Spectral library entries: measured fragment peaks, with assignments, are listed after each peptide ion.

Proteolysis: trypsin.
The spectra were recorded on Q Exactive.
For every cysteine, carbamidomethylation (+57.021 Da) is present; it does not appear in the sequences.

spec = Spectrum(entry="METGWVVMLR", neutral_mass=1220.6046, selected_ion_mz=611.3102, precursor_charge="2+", ms2=[(961.527, 100, "y8"), (104.053, 80, "M immonium"), (233.095, 66, "a2"), (617.379, 61, "y5"), (120.081, 52), (860.476, 52, "y7"), (175.119, 50, "y1"), (317.174, 50), (188.074, 47), (261.089, 44, "b2"), (518.310, 38, "y4"), (136.075, 27), (1090.561, 26, "y9"), (345.154, 23, "int TGW"), (419.242, 20, "y3"), (803.456, 19, "y6"), (173.128, 18), (355.069, 17), (244.108, 14, "int GW"), (170.063, 9), (231.116, 9, "int VM"), (288.202, 8, "y2"), (285.009, 8), (343.174, 8, "int GWV"), (129.102, 8), (102.055, 8, "E immonium"), (158.092, 7, "y1-NH3"), (249.160, 7), (442.251, 7), (774.440, 6), (201.123, 6), (187.086, 6), (140.070, 6), (442.313, 6), (147.112, 5), (132.081, 5), (849.522, 5), (217.137, 5), (496.046, 4), (271.175, 4, "y2-NH3"), (402.216, 4, "y3-NH3"), (299.060, 4), (110.071, 4), (501.285, 4, "y4-NH3"), (317.373, 4), (237.775, 4), (258.159, 4), (167.054, 4), (215.137, 3), (125.101, 3)])
Reliability: 99%

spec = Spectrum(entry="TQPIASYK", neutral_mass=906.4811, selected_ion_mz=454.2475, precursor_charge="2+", ms2=[(119.081, 100), (678.381, 51, "y6"), (183.149, 35), (468.244, 35, "y4"), (195.076, 29), (230.112, 27, "b2"), (129.102, 22, "y1-H2O"), (147.112, 21, "y1"), (211.144, 21), (397.206, 21, "y3"), (110.071, 18), (136.076, 18, "Y immonium"), (175.118, 15), (101.070, 15, "Q immonium"), (282.181, 15, "int PIA"), (310.175, 13, "y2"), (351.203, 13), (574.306, 13), (369.213, 13, "int PIAS"), (155.081, 12), (120.080, 12), (691.332, 11), (581.329, 11, "y5"), (130.086, 10, "y1-NH3"), (191.118, 10), (178.049, 7), (411.245, 7), (711.359, 6), (129.065, 6), (442.691, 6), (360.912, 6), (183.076, 6), (660.366, 4, "y6-H2O"), (378.923, 4), (223.109, 4), (450.233, 4, "y4-H2O"), (212.102, 4, "b2-H2O"), (266.926, 4), (448.215, 3), (331.208, 3), (102.055, 3), (202.118, 3, "a2"), (356.185, 3), (486.272, 3), (274.186, 3), (311.134, 3), (167.019, 3), (723.752, 2), (200.103, 2), (197.127, 2), (504.281, 2), (557.279, 2), (547.280, 2), (186.123, 2), (341.218, 2), (705.348, 2), (339.693, 2, "y6²⁺"), (159.076, 2), (438.195, 2), (112.087, 2), (175.089, 2), (736.358, 2), (330.622, 2), (168.065, 2)])
Reliability: 99%

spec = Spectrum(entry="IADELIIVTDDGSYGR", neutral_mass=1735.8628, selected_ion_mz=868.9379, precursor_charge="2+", ms2=[(1082.516, 100, "y10"), (539.255, 93, "y5"), (969.420, 90, "y9"), (429.197, 73, "b4"), (654.283, 49, "y6"), (129.102, 40), (120.081, 39), (245.075, 37, "int DE"), (358.160, 35, "int DEL"), (542.279, 32, "b5"), (300.154, 32, "b3"), (1195.580, 32, "y11"), (136.075, 32, "Y immonium"), (243.133, 31, "int EL"), (262.150, 31), (175.118, 29, "y1"), (187.071, 29, "int AD"), (316.113, 28, "int ADE"), (1083.505, 28), (469.279, 25), (147.112, 22), (243.108, 20), (1056.562, 18), (227.174, 16, "int LI"), (185.128, 14, "b2"), (199.180, 13, "int LI-CO"), (836.419, 13), (157.133, 13, "a2"), (102.055, 13, "E immonium"), (130.086, 13), (471.243, 11, "int DELI"), (1171.653, 11), (442.270, 10), (234.143, 10), (215.138, 9, "int EL-CO"), (769.311, 9, "y7"), (636.262, 9), (263.139, 9), (101.071, 9), (837.447, 9), (294.181, 9), (401.200, 8, "a4"), (158.092, 8, "y1-NH3"), (226.082, 7), (442.333, 7), (289.163, 7), (552.225, 7), (411.190, 7, "b4-H2O"), (104.053, 7), (441.250, 7), (110.071, 7), (199.108, 6), (449.205, 6), (227.104, 6), (241.676, 6), (286.142, 6), (113.730, 6), (158.675, 6), (141.066, 5), (217.081, 5, "int TD"), (112.087, 5, "R-NH3 immonium"), (100.304, 5), (132.076, 5), (172.071, 5)])
Reliability: 99%